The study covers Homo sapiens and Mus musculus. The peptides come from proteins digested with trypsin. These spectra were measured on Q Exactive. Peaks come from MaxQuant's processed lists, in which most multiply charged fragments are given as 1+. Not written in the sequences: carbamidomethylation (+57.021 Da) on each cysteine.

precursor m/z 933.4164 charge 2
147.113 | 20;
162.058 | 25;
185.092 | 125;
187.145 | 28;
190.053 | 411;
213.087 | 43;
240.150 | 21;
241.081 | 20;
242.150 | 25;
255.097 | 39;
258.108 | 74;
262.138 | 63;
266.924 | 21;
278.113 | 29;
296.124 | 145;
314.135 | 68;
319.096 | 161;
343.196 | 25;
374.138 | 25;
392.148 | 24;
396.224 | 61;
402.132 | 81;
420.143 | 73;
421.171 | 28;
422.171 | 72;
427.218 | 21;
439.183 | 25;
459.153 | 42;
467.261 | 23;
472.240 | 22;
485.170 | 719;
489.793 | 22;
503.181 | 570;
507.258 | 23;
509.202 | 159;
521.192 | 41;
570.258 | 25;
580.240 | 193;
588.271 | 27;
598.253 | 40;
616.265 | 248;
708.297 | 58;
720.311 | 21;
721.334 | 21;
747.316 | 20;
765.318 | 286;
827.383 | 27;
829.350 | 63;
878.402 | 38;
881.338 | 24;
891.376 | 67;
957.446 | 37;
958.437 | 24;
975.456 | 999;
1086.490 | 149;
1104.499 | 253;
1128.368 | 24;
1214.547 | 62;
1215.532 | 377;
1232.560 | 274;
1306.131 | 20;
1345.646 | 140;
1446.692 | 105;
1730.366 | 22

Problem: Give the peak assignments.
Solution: 147.113 [y(1) +K], 262.138 [y(2) +D], 422.171 [y(3) +C], 509.202 [y(4) +S], 580.240 [y(5) +A], 708.297 [y(6) +Q], 765.318 [y(7) +G], 878.402 [y(8) +L], 975.456 [y(9) +P], 1104.499 [y(10) +E], 1232.560 [y(11) +Q], 1345.646 [y(12) +I], 1446.692 [y(13) +T], 190.053 [b(1) +(+42.01)-M(+15.99)], 319.096 [b(2) +E], 420.143 [b(3) +T], 521.192 [b(4) +T], 891.376 [b(7) +IQE], 747.316 [y(7)-H2O], 957.446 [y(9)-H2O], 958.437 [y(9)-NH3], 1086.490 [y(10)-H2O], 1214.547 [y(11)-H2O], 1215.532 [y(11)-NH3], 255.097 [b(2)-CH4SO], 402.132 [b(3)-H2O], 503.181 [b(4)-H2O], 616.265 [b(5)-H2O], 827.383 [b(7)-CH4SO], 162.058 [a(1)], 392.148 [a(3)], 242.150 [internal-IQ], 258.108 [internal-QE], 343.196 [internal-TIQ], 396.224 [internal-PLGQ], 467.261 [internal-PLGQA], 472.240 [internal-TIQE]

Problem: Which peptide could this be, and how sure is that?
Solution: (+42.01)-M(+15.99)ETTIQEPLGQASCDK
Est. probability: 99%